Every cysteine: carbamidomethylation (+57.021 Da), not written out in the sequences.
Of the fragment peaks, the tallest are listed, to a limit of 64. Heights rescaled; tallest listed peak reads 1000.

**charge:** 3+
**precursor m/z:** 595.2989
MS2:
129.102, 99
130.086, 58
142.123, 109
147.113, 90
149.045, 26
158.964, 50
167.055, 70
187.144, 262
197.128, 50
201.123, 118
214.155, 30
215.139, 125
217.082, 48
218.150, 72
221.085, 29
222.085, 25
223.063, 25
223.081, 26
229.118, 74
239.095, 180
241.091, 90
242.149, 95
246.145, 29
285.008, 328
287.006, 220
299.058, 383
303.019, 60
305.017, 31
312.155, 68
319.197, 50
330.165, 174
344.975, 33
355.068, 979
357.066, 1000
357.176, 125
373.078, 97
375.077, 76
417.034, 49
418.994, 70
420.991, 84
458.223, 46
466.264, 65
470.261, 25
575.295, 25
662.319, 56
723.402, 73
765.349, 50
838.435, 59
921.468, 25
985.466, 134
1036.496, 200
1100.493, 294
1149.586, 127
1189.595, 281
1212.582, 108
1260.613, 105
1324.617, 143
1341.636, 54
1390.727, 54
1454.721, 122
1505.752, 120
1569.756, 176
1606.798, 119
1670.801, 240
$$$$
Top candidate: ITDLQLN(+0.98)M(+15.99)DKEFTAK
Certainty: 95%
Chemical formula: C77H126N18O28S
Theoretical neutral mass: 1782.8710 Da
Precursor mass error: +2.2 ppm
Matched intensity: 41%
Cleavages seen: 12 of 14
Taxon: Candidatus Nitrosocaldus
Precursor neutral mass: 1782.875 Da
What each peak is: 147.113 [y1] | 218.150 [y2] | 319.197 [y3] | 466.264 [y4] | 723.402 [y6] | 838.435 [y7] | 985.466 [y8] | 1100.493 [y9] | 1341.636 [y11] | 1454.721 [y12] | 1569.756 [y13] | 1670.801 [y14] | 215.139 [b2] | 330.165 [b3] | 129.102 [y1-18] | 130.086 [y1-17] | 201.123 [y2-17] | 921.468 [y8-64] | 1036.496 [y9-64] | 1149.586 [y10-64] | 1324.617 [y11-17] | 662.319 [y11-18^2] | 1390.727 [y12-64] | 1505.752 [y13-64] | 1606.798 [y14-64] | 197.128 [b2-18] | 312.155 [b3-18] | 187.144 [a2] | 357.176 [DLQ internal] | 458.223 [TDLQ internal] | 470.261 [DLQL internal]

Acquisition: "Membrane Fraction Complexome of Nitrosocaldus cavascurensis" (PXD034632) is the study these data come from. Source species: Candidatus Nitrosocaldus cavascurensis. Conditions of this sample: material: cell membrane fraction; medium: freshwater medium with 1 mM ammonium chloride and 1 mM pyruvate; setting: bioreactor batch culture at 68 °C, pH 7.0; extract: n-dodecyl-beta-D-maltoside solubilized membrane proteins, blue-native PAGE gel bands. The sample was digested using trypsin. For these measurements the instrument was Q Exactive HF. Fragments with a clear isotope pattern were recalculated as singly charged ions.